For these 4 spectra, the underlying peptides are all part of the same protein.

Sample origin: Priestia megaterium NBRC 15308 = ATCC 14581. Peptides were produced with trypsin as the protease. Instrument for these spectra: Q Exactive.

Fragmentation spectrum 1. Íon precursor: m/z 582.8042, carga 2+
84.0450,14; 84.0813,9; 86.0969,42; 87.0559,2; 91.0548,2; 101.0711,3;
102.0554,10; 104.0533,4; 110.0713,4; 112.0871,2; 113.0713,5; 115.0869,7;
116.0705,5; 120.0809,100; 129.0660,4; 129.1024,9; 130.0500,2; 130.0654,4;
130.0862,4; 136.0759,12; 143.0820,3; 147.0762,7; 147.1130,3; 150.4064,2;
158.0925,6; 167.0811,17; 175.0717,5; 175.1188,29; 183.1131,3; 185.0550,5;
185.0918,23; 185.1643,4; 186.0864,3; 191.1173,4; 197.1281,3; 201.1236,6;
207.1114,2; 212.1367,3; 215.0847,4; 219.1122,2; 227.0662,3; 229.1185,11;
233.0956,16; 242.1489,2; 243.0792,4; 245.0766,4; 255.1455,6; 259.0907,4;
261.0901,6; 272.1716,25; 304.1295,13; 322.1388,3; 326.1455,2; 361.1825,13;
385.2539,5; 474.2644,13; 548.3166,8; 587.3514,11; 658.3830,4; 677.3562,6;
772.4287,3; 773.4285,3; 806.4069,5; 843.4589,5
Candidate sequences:
1. SSFANALIGER - high, 99%
Fragment ions: {"120.0809": "immonium F", "86.0969": "immonium L/I", "175.1188": "y1", "84.0450": "immonium E-H2O", "361.1825": "y3", "474.2644": "y4", "304.1295": "b3-H2O", "587.3514": "y5", "102.0554": "immonium E", "147.0762": "a2", "158.0925": "y1-NH3", "175.0717": "b2", "843.4589": "y8", "191.1173": "internal FA-CO", "658.3830": "y6", "186.0864": "internal AN", "772.4287": "y7", "322.1388": "b3", "112.0871": "immonium R-NH3", "87.0559": "immonium N", "219.1122": "internal FA"}

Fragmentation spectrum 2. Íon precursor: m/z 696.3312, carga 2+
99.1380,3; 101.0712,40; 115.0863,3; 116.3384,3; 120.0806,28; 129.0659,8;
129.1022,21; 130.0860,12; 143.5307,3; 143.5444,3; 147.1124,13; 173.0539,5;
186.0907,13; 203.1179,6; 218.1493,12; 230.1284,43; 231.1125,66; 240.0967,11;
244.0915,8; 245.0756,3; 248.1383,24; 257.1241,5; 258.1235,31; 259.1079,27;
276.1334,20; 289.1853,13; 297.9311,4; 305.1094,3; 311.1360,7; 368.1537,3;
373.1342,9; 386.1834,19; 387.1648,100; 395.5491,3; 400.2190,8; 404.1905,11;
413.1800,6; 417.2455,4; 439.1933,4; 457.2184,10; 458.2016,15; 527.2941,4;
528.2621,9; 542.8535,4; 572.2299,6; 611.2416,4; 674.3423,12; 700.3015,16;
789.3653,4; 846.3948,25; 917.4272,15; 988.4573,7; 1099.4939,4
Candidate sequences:
1. QFQAAGDEQQAAK - high, 99%
Fragment ions: {"387.1648": "b3-NH3", "101.0712": "a1", "258.1235": "b2-H2O", "120.0806": "immonium F", "259.1079": "b2-NH3", "846.3948": "y8", "248.1383": "a2", "129.1022": "y1-H2O", "276.1334": "b2", "386.1834": "b3-H2O", "700.3015": "b7-H2O", "458.2016": "b4-NH3", "917.4272": "y9", "147.1124": "y1", "289.1853": "y3", "218.1493": "y2", "130.0860": "y1-NH3", "674.3423": "y6", "404.1905": "b3", "457.2184": "b4-H2O", "373.1342": "internal DEQ", "528.2621": "b5-H2O", "244.0915": "internal AGD", "129.0659": "internal AG", "400.2190": "y4-NH3", "988.4573": "y10", "257.1241": "internal QQ", "173.0539": "internal GD", "1099.4939": "y11-NH3", "789.3653": "y7", "417.2455": "y4", "245.0756": "internal DE"}

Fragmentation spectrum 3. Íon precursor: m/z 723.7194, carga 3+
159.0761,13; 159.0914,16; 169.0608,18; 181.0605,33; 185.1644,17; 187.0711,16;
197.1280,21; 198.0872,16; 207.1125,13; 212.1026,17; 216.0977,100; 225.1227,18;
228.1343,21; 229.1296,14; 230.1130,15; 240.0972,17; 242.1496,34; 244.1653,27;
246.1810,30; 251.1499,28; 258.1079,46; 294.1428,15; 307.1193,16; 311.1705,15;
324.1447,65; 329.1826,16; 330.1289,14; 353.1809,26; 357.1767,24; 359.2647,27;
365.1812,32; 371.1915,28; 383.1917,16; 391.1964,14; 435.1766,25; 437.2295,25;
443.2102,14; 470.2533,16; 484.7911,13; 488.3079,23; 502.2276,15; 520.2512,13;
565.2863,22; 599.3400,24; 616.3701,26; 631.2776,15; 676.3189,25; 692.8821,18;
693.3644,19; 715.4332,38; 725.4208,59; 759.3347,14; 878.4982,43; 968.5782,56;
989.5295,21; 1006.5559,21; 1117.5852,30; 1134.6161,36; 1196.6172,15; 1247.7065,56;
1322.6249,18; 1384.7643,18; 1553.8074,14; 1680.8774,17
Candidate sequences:
1. AASQLQWHLQQYVQELVK - high, 99%
Fragment ions: {"1247.7065": "y10", "878.4982": "y7", "715.4332": "y6", "1134.6161": "y9", "246.1810": "y2", "1117.5852": "y9-NH3", "371.1915": "internal QEL", "359.2647": "y3", "353.1809": "internal QEL-H2O", "616.3701": "y5", "437.2295": "internal WHL", "599.3400": "y5-NH3", "357.1767": "internal VQE", "488.3079": "y4", "565.2863": "internal LQWH", "989.5295": "y8-NH3", "1006.5559": "y8", "1384.7643": "y11", "692.8821": "y11^2+", "1680.8774": "y13-H2O", "212.1026": "b3-H2O", "159.0914": "immonium W", "329.1826": "internal SQL", "311.1705": "internal SQL-H2O", "230.1130": "b3", "391.1964": "internal QYV"}

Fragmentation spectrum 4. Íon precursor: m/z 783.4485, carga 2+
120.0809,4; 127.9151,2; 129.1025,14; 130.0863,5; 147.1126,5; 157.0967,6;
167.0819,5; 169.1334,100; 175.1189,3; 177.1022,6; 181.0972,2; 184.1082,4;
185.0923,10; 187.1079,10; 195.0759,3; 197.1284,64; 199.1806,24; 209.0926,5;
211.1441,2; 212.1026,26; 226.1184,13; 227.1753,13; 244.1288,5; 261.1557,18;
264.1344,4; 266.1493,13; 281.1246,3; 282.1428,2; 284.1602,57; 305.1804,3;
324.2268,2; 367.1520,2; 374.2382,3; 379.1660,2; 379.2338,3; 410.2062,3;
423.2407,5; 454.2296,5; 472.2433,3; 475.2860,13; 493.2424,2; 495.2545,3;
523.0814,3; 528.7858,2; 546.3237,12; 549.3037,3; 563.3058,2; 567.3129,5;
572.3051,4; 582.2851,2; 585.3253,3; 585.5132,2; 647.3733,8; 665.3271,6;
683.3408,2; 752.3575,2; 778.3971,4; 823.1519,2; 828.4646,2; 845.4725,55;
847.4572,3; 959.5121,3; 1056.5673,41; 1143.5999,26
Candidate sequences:
1. LLPVSPNPTTATINK - high, 99%
Fragment ions: {"284.1602": "internal PVS", "845.4725": "y8", "1056.5673": "y10", "1143.5999": "y11", "199.1806": "a2", "261.1557": "y2", "129.1025": "y1-H2O", "475.2860": "y4", "227.1753": "b2", "266.1493": "internal PVS-H2O", "546.3237": "y5", "647.3733": "y6", "244.1288": "y2-NH3", "130.0863": "y1-NH3", "147.1126": "y1", "423.2407": "y8^2+", "572.3051": "y11^2+", "410.2062": "internal PNPT", "472.2433": "internal PTTAT", "495.2545": "internal PVSPN", "374.2382": "y3", "959.5121": "y9", "585.3253": "internal PTTATI", "528.7858": "y10^2+", "582.2851": "internal PNPTTA", "563.3058": "y11-H2O^2+", "324.2268": "b3"}

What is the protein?
Small GTP-binding domain protein (BG04_3750, A0A0B6APF8).

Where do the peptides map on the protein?
QFQAAGDEQQAAK (24-36), AASQLQWHLQQYVQELVK (402-419), SSFANALIGER (641-651), LLPVSPNPTTATINK (652-666).

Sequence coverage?
57/1205 residues (5%).